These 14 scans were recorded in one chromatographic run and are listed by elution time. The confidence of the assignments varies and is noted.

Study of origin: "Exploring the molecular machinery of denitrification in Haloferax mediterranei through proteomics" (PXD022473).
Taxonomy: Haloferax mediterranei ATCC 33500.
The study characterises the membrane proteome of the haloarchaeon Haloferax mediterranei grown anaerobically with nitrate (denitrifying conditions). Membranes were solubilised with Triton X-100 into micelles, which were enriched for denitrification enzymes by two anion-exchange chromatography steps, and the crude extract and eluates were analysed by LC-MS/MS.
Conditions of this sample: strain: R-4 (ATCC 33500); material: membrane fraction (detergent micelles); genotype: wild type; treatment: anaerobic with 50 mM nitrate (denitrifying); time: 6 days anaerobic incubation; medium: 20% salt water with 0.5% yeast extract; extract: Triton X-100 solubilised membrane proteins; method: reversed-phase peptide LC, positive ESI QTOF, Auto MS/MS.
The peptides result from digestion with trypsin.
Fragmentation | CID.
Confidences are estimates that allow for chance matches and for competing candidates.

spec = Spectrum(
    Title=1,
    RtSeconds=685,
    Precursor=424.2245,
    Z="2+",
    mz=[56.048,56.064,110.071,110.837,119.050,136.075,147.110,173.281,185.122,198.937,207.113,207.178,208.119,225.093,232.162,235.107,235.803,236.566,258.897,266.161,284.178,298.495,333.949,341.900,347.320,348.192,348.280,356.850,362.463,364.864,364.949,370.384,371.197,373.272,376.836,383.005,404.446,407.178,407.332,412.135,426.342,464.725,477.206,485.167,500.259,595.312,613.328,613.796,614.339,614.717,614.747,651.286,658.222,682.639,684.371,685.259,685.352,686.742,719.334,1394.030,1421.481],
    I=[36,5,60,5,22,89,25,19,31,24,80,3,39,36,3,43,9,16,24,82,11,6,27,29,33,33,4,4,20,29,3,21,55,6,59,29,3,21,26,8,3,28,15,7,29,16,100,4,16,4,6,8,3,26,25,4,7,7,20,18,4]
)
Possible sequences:
#1 YALESHK	0.90
Mass error: +12.8 ppm; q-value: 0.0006; Measured neutral mass: 846.434 Da
Interpreted peaks: y1 = 147.11 | y3 = 371.20 | y5 = 613.33 | y6 = 684.37 | b2 = 235.11 | b3 = 348.19 | y2-18 = 266.16 | y5-18 = 595.31 | a2 = 207.11 | immonium H = 110.07 | immonium Y = 136.08

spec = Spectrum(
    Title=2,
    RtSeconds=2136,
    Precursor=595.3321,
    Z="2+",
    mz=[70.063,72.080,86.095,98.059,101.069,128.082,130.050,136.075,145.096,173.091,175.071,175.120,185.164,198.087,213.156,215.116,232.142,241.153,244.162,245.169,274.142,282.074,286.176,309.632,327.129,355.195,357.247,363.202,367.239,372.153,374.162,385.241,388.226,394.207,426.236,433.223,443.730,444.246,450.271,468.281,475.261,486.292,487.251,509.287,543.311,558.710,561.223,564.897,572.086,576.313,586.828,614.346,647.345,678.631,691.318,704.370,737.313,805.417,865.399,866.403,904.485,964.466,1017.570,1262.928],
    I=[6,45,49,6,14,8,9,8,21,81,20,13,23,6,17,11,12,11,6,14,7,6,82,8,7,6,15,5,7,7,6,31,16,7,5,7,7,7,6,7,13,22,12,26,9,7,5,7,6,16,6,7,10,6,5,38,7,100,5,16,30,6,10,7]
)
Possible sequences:
#1 TALVTGATSGVGR	0.99
Mass error: +2.9 ppm; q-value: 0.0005; Measured neutral mass: 1188.650 Da
Interpreted peaks: y1 = 175.12 | y2 = 232.14 | y4 = 388.23 | y5 = 475.26 | y6 = 576.31 | y7 = 647.35 | y8 = 704.37 | y9 = 805.42 | y10 = 904.49 | y11 = 1017.57 | y11^2 = 509.29 | b2 = 173.09 | b3 = 286.18 | b4 = 385.24 | b5 = 486.29 | b6 = 543.31 | b7 = 614.35 | y2-17 = 215.12 | y9-18^2 = 394.21 | b4-18 = 367.24 | b5-18 = 468.28 | a2 = 145.10 | a4 = 357.25 | prec-17^2 = 586.83 | immonium V = 72.08 | immonium L/I = 86.10

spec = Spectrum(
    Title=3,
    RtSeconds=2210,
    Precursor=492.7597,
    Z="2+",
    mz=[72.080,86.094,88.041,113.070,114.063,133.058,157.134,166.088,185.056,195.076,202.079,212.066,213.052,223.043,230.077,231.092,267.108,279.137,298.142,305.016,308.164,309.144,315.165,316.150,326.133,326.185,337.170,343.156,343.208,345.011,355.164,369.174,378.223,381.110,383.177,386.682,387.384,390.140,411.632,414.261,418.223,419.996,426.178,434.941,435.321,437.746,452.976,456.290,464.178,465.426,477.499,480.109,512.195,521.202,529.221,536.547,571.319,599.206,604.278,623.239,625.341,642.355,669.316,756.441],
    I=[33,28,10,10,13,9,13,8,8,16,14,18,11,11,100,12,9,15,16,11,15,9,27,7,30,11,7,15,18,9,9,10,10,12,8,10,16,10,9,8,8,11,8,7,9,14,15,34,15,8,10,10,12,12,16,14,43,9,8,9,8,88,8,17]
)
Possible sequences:
#1 DNIADIPAR	0.99
Mass error: +1.3 ppm; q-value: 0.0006; Measured neutral mass: 983.505 Da
Interpreted peaks: y3 = 343.21 | y4 = 456.29 | y5 = 571.32 | y6 = 642.36 | y7^2 = 378.22 | b2 = 230.08 | b3 = 343.16 | b5 = 529.22 | y3-17 = 326.19 | y6-17 = 625.34 | b2-18 = 212.07 | b2-17 = 213.05 | b3-17 = 326.13 | b5-17 = 512.20 | a1 = 88.04 | a2 = 202.08 | a3 = 315.17 | immonium L/I = 86.09

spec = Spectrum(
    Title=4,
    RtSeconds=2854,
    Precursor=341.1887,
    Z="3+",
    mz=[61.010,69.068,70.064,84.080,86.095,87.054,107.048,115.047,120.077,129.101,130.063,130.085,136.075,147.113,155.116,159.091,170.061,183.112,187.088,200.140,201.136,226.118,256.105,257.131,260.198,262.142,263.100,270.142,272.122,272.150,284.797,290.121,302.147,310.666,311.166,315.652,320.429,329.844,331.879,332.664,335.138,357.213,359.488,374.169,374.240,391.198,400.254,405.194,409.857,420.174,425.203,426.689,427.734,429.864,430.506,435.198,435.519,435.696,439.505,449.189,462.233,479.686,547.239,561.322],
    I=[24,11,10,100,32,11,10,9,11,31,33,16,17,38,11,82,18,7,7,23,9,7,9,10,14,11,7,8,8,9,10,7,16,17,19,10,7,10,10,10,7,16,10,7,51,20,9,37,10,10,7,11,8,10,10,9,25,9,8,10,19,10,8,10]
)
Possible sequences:
#1 KFDAWNIK	0.99
Mass error: +4.9 ppm; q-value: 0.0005; Measured neutral mass: 1020.544 Da
Interpreted peaks: y1 = 147.11 | y2 = 260.20 | y3 = 374.24 | b3 = 391.20 | b4 = 462.23 | y1-18 = 129.10 | y1-17 = 130.09 | y3-17 = 357.21 | y4-17^2 = 272.15 | b3-17 = 374.17 | b5-18^2 = 315.65 | immonium K-17 = 84.08 | immonium L/I = 86.10 | immonium N = 87.05 | immonium W = 159.09

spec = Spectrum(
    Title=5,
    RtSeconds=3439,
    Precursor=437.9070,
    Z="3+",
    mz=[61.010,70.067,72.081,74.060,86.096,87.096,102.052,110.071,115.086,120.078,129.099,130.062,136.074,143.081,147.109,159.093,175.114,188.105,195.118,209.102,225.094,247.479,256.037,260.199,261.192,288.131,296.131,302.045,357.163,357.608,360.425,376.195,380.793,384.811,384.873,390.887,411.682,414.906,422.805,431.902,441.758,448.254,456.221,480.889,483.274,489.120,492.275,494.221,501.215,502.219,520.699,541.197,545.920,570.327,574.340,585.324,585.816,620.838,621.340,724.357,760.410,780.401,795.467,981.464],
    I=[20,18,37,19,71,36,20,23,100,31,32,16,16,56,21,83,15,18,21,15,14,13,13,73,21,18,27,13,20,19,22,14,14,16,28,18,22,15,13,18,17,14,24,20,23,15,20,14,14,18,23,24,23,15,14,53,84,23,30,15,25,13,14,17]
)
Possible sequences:
#1 AAHIPQSEFALK	0.80
Measured neutral mass: 1310.699 Da
Interpreted peaks: y1^2 = 74.06 | y2 = 260.20 | y10^2 = 585.32 | y11^2 = 620.84 | b2 = 143.08 | b9 = 981.46 | a2 = 115.09 | prec-18^3 = 431.90 | immonium P = 70.07 | immonium L/I = 86.10 | immonium H = 110.07 | immonium F = 120.08 | y11^2 iso1 = 621.34

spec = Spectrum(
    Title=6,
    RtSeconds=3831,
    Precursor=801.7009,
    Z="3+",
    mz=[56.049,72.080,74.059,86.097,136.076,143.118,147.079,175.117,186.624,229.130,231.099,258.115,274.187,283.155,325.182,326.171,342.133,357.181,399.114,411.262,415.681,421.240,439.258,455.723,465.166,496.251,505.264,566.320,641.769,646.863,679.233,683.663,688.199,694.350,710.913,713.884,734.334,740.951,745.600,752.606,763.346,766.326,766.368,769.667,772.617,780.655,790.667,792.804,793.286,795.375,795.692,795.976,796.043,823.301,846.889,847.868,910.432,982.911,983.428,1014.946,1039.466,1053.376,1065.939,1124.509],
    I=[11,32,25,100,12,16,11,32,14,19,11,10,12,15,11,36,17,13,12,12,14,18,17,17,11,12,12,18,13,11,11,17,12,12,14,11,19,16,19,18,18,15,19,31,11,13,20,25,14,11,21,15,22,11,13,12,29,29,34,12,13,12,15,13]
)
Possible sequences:
#1 (pyro)-QLTIAAEHEESSDVDTEQYVR	0.90
Mass error: -2.7 ppm; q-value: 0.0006; Measured neutral mass: 2402.081 Da
Interpreted peaks: y1 = 175.12 | y2 = 274.19 | y4^2 = 283.16 | y5 = 694.35 | y7 = 910.43 | y7^2 = 455.72 | y9 = 1124.51 | y17^2 = 982.91 | y18^2 = 1039.47 | b3 = 326.17 | b4 = 439.26 | y8-18^2 = 496.25 | b4-18 = 421.24 | a4 = 411.26 | prec-18^3 = 795.69 | prec-17^3 = 796.04 | immonium V = 72.08 | immonium T = 74.06 | immonium L/I = 86.10 | immonium Y = 136.08

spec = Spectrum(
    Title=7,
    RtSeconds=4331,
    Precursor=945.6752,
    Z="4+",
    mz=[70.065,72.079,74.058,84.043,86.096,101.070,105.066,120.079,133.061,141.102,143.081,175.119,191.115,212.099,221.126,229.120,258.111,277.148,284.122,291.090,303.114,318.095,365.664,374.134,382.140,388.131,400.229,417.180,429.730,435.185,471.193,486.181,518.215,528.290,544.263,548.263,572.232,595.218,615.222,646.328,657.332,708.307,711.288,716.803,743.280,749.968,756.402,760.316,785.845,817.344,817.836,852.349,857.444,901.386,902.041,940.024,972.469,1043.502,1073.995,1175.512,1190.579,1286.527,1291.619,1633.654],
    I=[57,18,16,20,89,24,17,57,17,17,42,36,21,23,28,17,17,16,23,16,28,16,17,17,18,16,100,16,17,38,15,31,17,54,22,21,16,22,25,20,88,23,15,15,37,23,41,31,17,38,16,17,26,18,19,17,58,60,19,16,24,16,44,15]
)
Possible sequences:
#1 AAC(cam)EYILEHSEESNPADSDEQITFADTVEQPQR	0.99
Mass error: +4.7 ppm; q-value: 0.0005; Measured neutral mass: 3778.672 Da
Interpreted peaks: y1 = 175.12 | y3 = 400.23 | y4 = 528.29 | y5 = 657.33 | y6 = 756.40 | y7 = 857.44 | y8 = 972.47 | y9 = 1043.50 | y10 = 1190.58 | y11 = 1291.62 | y11^2 = 646.33 | y19^2 = 1074.00 | b2 = 143.08 | b3 = 303.11 | b5 = 595.22 | b6 = 708.31 | b12^2 = 716.80 | b13^2 = 760.32 | b14 = 1633.65 | b14^2 = 817.34 | b16^2 = 901.39 | b23-18^2 = 1286.53 | internal PAD = 284.12 | internal DSD = 318.10 | internal TFAD = 435.19 | internal PADSD = 486.18 | internal PADSDE = 615.22 | immonium P = 70.07 | immonium V = 72.08 | immonium L/I = 86.10 | immonium Q = 101.07 | immonium F = 120.08

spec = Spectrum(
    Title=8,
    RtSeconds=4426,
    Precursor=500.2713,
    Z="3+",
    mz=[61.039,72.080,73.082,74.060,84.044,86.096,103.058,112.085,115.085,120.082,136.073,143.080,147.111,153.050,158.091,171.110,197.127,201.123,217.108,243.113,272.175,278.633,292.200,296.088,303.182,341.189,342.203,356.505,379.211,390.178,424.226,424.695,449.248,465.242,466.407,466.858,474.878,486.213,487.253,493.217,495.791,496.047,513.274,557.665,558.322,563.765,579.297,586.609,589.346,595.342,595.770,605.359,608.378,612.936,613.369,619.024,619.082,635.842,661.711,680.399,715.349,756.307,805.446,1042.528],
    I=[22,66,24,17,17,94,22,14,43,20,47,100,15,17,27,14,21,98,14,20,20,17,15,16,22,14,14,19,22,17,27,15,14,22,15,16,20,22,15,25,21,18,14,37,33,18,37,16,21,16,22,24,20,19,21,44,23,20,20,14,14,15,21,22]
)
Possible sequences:
#1 DLLNAGFYPHVPR	0.85
Mass error: +12.8 ppm; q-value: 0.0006; Measured neutral mass: 1497.792 Da
Interpreted peaks: y2 = 272.18 | y5 = 605.36 | y5^2 = 303.18 | y10^2 = 579.30 | y11^2 = 635.84 | b3 = 342.20 | y1-17 = 158.09 | a2 = 201.12 | internal NAG = 243.11 | internal NAGF = 390.18 | immonium V = 72.08 | immonium L/I = 86.10 | immonium F = 120.08 | immonium Y = 136.07

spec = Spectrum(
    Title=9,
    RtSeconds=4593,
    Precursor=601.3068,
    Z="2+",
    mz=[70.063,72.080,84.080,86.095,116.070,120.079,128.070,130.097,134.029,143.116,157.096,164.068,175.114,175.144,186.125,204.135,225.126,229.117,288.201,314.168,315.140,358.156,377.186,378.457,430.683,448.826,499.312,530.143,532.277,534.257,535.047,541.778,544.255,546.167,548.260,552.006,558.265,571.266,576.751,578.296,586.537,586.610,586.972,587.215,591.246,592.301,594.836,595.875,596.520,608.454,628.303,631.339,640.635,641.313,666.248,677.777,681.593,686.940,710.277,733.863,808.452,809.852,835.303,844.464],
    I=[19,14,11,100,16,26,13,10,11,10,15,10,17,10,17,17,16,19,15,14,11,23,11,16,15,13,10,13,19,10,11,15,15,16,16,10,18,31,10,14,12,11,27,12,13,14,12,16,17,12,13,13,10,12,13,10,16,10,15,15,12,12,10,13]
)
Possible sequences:
#1 (ac)-SLDNVVEDIR	0.90
Mass error: +0.3 ppm; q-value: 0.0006; Measured neutral mass: 1200.599 Da
Interpreted peaks: y2 = 288.20 | y4 = 532.28 | y5 = 631.34 | y7 = 844.46 | b3 = 358.16 | b5 = 571.27 | b2-18 = 225.13 | prec-18^2 = 592.30 | immonium V = 72.08 | immonium L/I = 86.10

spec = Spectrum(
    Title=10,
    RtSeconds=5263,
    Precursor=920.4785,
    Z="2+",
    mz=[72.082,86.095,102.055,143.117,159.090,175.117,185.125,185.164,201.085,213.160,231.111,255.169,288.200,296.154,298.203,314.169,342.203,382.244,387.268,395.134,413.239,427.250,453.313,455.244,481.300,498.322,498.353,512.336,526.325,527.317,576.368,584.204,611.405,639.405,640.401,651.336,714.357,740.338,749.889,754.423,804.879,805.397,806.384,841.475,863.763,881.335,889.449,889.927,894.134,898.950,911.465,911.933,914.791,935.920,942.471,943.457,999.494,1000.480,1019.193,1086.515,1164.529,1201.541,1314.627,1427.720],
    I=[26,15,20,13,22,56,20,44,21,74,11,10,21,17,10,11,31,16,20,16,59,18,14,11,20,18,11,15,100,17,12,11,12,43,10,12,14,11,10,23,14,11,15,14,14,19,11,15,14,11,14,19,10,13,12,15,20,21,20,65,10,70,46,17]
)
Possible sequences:
#1 LVEALLDSGNYDYVLR	0.99
Mass error: +0.6 ppm; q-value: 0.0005; Measured neutral mass: 1838.942 Da
Interpreted peaks: y1 = 175.12 | y2 = 288.20 | y3 = 387.27 | y7 = 942.47 | y8 = 999.49 | y9 = 1086.52 | y10 = 1201.54 | y11 = 1314.63 | y12 = 1427.72 | y12^2 = 714.36 | y13^2 = 749.89 | b2 = 213.16 | b3 = 342.20 | b4 = 413.24 | b5 = 526.33 | b6 = 639.41 | b7 = 754.42 | b8 = 841.48 | y14-18^2 = 805.40 | a2 = 185.16 | prec-18^2 = 911.47 | internal EA = 201.09 | internal EAL = 314.17 | immonium V = 72.08 | immonium L/I = 86.10 | immonium E = 102.06

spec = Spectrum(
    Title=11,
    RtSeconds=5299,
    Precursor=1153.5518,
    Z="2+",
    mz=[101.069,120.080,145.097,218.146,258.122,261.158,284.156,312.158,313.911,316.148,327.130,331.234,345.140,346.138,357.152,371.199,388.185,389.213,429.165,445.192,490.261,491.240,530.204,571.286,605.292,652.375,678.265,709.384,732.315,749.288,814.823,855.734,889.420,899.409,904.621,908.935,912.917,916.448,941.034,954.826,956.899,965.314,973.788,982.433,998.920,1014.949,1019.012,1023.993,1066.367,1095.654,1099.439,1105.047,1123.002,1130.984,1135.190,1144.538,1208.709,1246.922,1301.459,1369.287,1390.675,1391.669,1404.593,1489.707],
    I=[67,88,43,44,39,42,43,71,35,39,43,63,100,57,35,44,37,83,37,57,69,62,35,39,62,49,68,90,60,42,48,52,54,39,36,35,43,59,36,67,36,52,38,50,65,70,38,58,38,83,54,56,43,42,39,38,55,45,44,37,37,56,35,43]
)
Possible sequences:
#1 FLQTDPDVASFDGGFGSAYLAK	0.90
Mass error: -0.5 ppm; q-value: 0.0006; Measured neutral mass: 2305.089 Da
Interpreted peaks: y2 = 218.15 | y3 = 331.23 | y6 = 652.38 | y7 = 709.38 | y14 = 1390.68 | y15 = 1489.71 | y18^2 = 908.94 | b2 = 261.16 | b3 = 389.21 | b4 = 490.26 | b5 = 605.29 | b8 = 916.45 | y20-17^2 = 1014.95 | b8-17 = 899.41 | prec-18^2 = 1144.54 | internal QTD-18 = 327.13 | internal QTD = 345.14 | immonium Q = 101.07 | immonium F = 120.08 | y14 iso1 = 1391.67

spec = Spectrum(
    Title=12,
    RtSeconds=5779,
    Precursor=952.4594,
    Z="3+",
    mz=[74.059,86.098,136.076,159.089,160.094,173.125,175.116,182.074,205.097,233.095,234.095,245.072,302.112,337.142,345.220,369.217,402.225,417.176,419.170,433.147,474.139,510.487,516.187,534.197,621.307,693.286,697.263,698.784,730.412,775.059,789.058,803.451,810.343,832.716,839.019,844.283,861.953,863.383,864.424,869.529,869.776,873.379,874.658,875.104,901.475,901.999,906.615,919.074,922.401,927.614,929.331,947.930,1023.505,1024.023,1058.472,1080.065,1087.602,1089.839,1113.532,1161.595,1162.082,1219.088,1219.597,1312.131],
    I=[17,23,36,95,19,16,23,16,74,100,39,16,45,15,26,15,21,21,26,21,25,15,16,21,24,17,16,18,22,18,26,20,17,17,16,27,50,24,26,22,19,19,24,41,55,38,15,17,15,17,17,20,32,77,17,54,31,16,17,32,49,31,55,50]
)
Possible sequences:
#1 TMWDYLDENDLSSVVVNAPVTHPPR	0.90
Mass error: -1.1 ppm; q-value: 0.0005; Measured neutral mass: 2854.356 Da
Interpreted peaks: y1 = 175.12 | y3 = 369.22 | y7 = 803.45 | y7^2 = 402.23 | y10 = 1087.60 | y14^2 = 730.41 | y17^2 = 901.48 | y19^2 = 1023.51 | y20^2 = 1080.07 | y21^2 = 1161.60 | y22^2 = 1219.09 | y23^2 = 1312.13 | b2 = 233.10 | b3 = 419.17 | b4 = 534.20 | b5 = 697.26 | b6 = 810.34 | b4-18 = 516.19 | a1 = 74.06 | a2 = 205.10 | internal WD = 302.11 | immonium L/I = 86.10 | immonium Y = 136.08 | immonium W = 159.09 | immonium W iso1 = 160.09 | y22^2 iso1 = 1219.60

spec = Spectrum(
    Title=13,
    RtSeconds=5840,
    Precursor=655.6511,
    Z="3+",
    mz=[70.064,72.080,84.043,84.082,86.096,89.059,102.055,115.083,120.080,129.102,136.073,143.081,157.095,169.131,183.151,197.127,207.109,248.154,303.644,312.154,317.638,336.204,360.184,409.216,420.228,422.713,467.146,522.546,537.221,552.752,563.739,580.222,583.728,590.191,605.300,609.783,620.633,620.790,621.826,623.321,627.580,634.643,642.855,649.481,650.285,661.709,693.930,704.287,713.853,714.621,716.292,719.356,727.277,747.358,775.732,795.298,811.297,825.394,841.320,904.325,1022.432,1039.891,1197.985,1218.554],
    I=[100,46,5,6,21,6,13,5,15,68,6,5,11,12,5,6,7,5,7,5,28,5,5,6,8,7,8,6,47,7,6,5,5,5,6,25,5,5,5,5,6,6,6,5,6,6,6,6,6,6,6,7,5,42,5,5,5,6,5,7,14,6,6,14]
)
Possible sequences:
#1 HHDFPIPVDDWWSWK	0.90
Mass error: +15.7 ppm; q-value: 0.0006; Measured neutral mass: 1963.931 Da
Interpreted peaks: y3 = 420.23 | y7 = 1022.43 | y9 = 1218.55 | y9^2 = 609.78 | b4 = 537.22 | b5^2 = 317.64 | b6 = 747.36 | b7^2 = 422.71 | y1-18 = 129.10 | y8-17^2 = 552.75 | internal PV = 197.13 | internal PVD = 312.15 | immonium P = 70.06 | immonium V = 72.08 | immonium K-17 = 84.08 | immonium L/I = 86.10 | immonium F = 120.08

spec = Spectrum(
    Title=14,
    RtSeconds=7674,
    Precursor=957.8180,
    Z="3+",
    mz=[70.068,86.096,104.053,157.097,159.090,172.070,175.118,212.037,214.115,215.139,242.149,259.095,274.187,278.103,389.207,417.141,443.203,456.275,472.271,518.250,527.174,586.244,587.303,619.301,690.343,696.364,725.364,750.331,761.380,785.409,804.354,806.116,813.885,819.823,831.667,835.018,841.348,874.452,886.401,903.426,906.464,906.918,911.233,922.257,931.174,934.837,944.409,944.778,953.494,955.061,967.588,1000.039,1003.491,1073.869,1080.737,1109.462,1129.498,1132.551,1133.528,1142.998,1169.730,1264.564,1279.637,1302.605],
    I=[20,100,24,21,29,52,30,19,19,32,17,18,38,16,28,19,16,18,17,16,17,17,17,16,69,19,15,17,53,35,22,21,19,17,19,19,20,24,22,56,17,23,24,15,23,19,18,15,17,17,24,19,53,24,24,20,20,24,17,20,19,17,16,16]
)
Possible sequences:
#1 NGDIDAAFVVGGWPVGAIEELAATEDVR	0.99
Mass error: +8.2 ppm; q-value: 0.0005; Measured neutral mass: 2870.432 Da
Interpreted peaks: y1 = 175.12 | y2 = 274.19 | y3 = 389.21 | y4 = 518.25 | y5 = 619.30 | y6 = 690.34 | y7 = 761.38 | y8 = 874.45 | y9 = 1003.49 | y10 = 1132.55 | y15^2 = 785.41 | b2 = 172.07 | b6 = 586.24 | b8 = 804.35 | b9 = 903.43 | b13 = 1302.61 | b9-17 = 886.40 | internal VG = 157.10 | internal GAI = 242.15 | immonium P = 70.07 | immonium L/I = 86.10 | immonium W = 159.09